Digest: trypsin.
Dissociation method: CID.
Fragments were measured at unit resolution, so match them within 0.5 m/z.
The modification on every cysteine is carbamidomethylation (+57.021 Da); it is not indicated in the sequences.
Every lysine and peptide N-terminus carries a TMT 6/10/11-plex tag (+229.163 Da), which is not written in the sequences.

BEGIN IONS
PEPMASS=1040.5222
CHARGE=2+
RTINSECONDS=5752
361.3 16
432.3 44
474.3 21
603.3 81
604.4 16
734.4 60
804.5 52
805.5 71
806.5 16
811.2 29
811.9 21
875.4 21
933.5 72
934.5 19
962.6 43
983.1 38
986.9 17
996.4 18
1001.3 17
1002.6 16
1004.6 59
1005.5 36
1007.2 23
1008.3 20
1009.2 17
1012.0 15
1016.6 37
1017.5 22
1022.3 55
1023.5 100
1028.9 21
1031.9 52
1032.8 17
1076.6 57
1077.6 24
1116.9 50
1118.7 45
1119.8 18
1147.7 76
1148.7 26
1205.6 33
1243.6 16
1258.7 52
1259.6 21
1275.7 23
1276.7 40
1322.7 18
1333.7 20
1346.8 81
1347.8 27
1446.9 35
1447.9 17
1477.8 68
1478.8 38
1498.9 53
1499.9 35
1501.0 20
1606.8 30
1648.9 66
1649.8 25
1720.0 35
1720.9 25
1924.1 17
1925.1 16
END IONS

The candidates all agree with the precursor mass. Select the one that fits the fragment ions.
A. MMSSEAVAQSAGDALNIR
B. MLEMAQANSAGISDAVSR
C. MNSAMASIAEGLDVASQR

The answer is B.

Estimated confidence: 99%
Annotated peaks:
- 361.3: y3 or b1
- 432.3: y4
- 474.3: b2
- 603.3: b3
- 604.4: b3+i
- 734.4: b4
- 804.5: y8
- 805.5: b5
- 806.5: b5+i
- 875.4: y9
- 933.5: b6
- 934.5: b6+i
- 962.6: y10
- 1004.6: b7
- 1005.5: b7+i
- 1031.9: precursor-H2O(2+)
- 1076.6: y11
- 1077.6: y11+i
- 1118.7: b8
- 1119.8: b8+i
- 1147.7: y12
- 1148.7: y12+i
- 1205.6: b9
- 1258.7: b10-H2O or y13-NH3
- 1275.7: y13
- 1276.7: b10
- 1333.7: b11
- 1346.8: y14
- 1347.8: y14+i
- 1446.9: b12
- 1447.9: b12+i
- 1477.8: y15
- 1478.8: y15+i
- 1606.8: y16
- 1648.9: b14
- 1649.8: b14+i
- 1720.0: y17
- 1720.9: y17+i